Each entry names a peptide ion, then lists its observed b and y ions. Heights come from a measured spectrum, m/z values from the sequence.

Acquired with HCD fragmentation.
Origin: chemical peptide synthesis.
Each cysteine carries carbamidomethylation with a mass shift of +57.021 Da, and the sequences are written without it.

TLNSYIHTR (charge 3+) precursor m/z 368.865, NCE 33
175.119/47 = y1,207.116/24 = y3 2+,215.139/15 = b2,263.658/11 = y4 2+,
276.167/35 = y2,345.190/7 = y5 2+,388.706/11 = y6 2+,413.226/100 = y3,
445.728/6 = y7 2+,526.310/85 = y4,689.373/47 = y5,776.405/30 = y6

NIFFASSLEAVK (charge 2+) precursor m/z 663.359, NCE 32
147.113/7 = y1,228.134/60 = b2,246.181/4 = y2,317.218/9 = y3,
375.203/33 = b3,446.261/9 = y4,476.261/1 = y9 2+,522.271/2 = b4,
593.308/1 = b5,646.377/9 = y6,733.409/30 = y7,804.446/52 = y8,
951.515/60 = y9,1098.583/100 = y10,1179.604/1 = b11

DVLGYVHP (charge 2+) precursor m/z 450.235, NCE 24
116.071/5 = y1,215.103/60 = b2,253.130/17 = y2,328.187/7 = b3,
343.187/24 = y6 2+,352.198/5 = y3,385.208/3 = b4,515.261/8 = y4,
572.283/73 = y5,685.367/100 = y6

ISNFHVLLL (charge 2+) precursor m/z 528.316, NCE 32
132.102/33 = y1,201.123/13 = b2,245.186/26 = y2,300.150/4 = b5 2+,
315.166/2 = b3,349.685/12 = b6 2+,406.227/3 = b7 2+,462.235/2 = b4,
594.397/5 = y5,599.294/31 = b5,698.362/100 = b6,741.466/2 = y6,
811.446/78 = b7,855.509/5 = y7,924.530/11 = b8,942.541/14 = y8

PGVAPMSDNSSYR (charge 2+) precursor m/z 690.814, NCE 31
155.081/30 = b2,175.119/5 = y1,254.150/55 = b3,325.187/42 = b4,
338.182/1 = y2,422.240/3 = b5,425.214/1 = y3,512.246/2 = y4,
528.724/20 = y9 2+,553.280/1 = b6,564.243/10 = y10 2+,626.289/12 = y5,
741.316/4 = y6,755.339/1 = b8,828.348/11 = y7,959.389/7 = y8,
1056.442/100 = y9,1127.479/23 = y10,1226.547/4 = y11,1283.568/8 = y12

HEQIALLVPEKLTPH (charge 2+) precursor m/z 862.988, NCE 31
156.077/95 = y1,253.130/100 = y2,267.109/71 = b2,354.177/13 = y3,
395.167/36 = b3,508.251/33 = b4,579.289/40 = b5,595.356/8 = y5,
692.373/42 = b6,805.457/40 = b7,821.452/37 = y7

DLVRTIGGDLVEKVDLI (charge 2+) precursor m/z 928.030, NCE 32
229.118/9 = b2,245.186/4 = y2,328.187/6 = b3,459.281/1 = y4,
464.248/2 = b9 2+,484.288/6 = b4,520.790/5 = b10 2+,570.325/2 = b11 2+,
585.336/10 = b5,587.376/12 = y5,634.846/2 = b12 2+,698.420/12 = b6,
698.893/6 = b13 2+,716.419/8 = y6,748.428/64 = b14 2+,755.441/6 = b7,
805.941/100 = b15 2+,812.462/4 = b8,815.487/1 = y7,862.483/21 = b16 2+,
870.517/4 = y16 2+,927.489/48 = b9,1040.573/29 = b10,1139.642/47 = b11,
1157.641/1 = y11,1268.684/44 = b12,1396.779/6 = b13

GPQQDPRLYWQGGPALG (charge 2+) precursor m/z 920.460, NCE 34
155.081/23 = b2,189.123/11 = y2,260.160/3 = y3,283.140/44 = b3,
357.213/30 = y4,411.199/15 = b4,414.235/4 = y5,526.226/26 = b5,
599.315/4 = y7,621.307/4 = b10 2+,685.336/5 = b11 2+,713.847/7 = b12 2+,
742.357/16 = b13 2+,779.379/9 = b7,790.884/6 = b14 2+,826.402/11 = b15 2+,
892.464/9 = b8,1055.527/31 = b9,1241.606/25 = b10,1314.695/100 = y12,
1369.665/38 = b11,1426.686/18 = b12,1483.708/48 = b13,1557.781/4 = y14

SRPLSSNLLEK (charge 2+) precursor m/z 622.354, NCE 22
147.113/70 = y1,244.140/84 = b2,276.155/71 = y2,389.239/23 = y3,
428.238/37 = b8 2+,484.780/31 = b9 2+,500.787/32 = y9 2+,549.301/35 = b10 2+,
742.384/26 = b7,855.468/59 = b8,968.552/100 = b9,1000.567/98 = y9,
1097.595/98 = b10

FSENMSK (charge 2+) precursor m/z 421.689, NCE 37
147.113/46 = y1,234.145/100 = y2,235.108/21 = b2,364.150/1 = b3,
365.185/48 = y3,479.228/35 = y4,608.271/16 = y5,695.303/48 = y6

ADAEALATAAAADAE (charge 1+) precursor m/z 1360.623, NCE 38
148.060/6 = y1,187.071/38 = b2,219.098/7 = y2,258.108/74 = b3,
334.124/1 = y3,387.151/100 = b4,405.162/2 = y4,458.188/77 = b5,
571.272/35 = b6,642.309/14 = b7,743.357/4 = b8,814.394/3 = b9

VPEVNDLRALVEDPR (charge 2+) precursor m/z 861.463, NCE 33
175.119/6 = y1,197.128/1 = b2,272.172/100 = y2,326.171/1 = b3,
387.199/1 = y3,425.239/1 = b4,516.241/1 = y4,534.812/1 = y9 2+,
539.282/1 = b5,615.310/1 = y5,654.309/1 = b6,698.881/1 = y12 2+,
725.880/1 = b13 2+,728.394/1 = y6,767.393/1 = b7,799.431/1 = y7,
811.928/1 = y14 2+,923.495/1 = b8,994.532/1 = b9,1068.616/1 = y9,
1107.616/1 = b10,1206.684/1 = b11,1335.727/1 = b12,1450.754/32 = b13

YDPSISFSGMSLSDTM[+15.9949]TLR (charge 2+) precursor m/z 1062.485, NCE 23
175.119/7 = y1,389.251/2 = y3,576.266/13 = b5,663.298/8 = b6,
752.361/3 = y6,810.367/10 = b7,831.397/3 = y15 2+,839.393/18 = y7,
897.399/9 = b8,923.440/100 = y17 2+,952.477/8 = y8,954.420/2 = b9,
980.953/2 = y18 2+,1039.509/17 = y9,1085.461/7 = b10,1170.549/3 = y10,
1227.571/13 = y11,1285.577/5 = b12,1314.603/20 = y12,1461.671/7 = y13,
1548.703/21 = y14